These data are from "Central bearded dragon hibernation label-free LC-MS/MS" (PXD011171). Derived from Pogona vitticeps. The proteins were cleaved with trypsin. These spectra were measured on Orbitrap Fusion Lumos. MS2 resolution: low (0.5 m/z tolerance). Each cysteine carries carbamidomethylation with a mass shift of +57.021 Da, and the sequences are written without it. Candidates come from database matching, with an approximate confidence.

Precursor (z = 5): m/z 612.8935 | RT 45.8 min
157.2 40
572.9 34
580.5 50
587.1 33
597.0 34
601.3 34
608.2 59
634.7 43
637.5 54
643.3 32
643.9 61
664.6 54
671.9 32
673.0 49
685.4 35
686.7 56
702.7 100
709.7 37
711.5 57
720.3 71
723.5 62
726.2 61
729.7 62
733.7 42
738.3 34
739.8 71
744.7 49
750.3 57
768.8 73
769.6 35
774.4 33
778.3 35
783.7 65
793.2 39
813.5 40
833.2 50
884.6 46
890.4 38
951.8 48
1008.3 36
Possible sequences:
1) AIAHYEQAADYYKGEESNSSANKCLLK: strong
Modifications: only the fixed ones; Formula: C132H202N36O46S; Monoisotopic mass: 3059.4295 Da; Share of listed intensity explained: 22%; Cleavages seen: 6 of 26; Precursor neutral mass: 3059.431 Da
Fragment annotation:
157.2 40 a2
572.9 34 unknown
580.5 50 unknown
587.1 33 unknown
597.0 34 unknown
601.3 34 unknown
608.2 59 unknown
634.7 43 unknown
637.5 54 unknown
643.3 32 b17(3+) or y5-H2O
643.9 61 unknown
664.6 54 y17(3+)
671.9 32 unknown
673.0 49 unknown
685.4 35 b6
686.7 56 unknown
702.7 100 unknown
709.7 37 unknown
711.5 57 unknown
720.3 71 unknown
723.5 62 unknown
726.2 61 unknown
729.7 62 unknown
733.7 42 unknown
738.3 34 unknown
739.8 71 unknown
744.7 49 unknown
750.3 57 y20(3+)
768.8 73 y14(2+)
769.6 35 unknown
774.4 33 unknown
778.3 35 unknown
783.7 65 unknown
793.2 39 unknown
813.5 40 b7
833.2 50 y15(2+)
884.6 46 unknown
890.4 38 y23(3+)
951.8 48 unknown
1008.3 36 unknown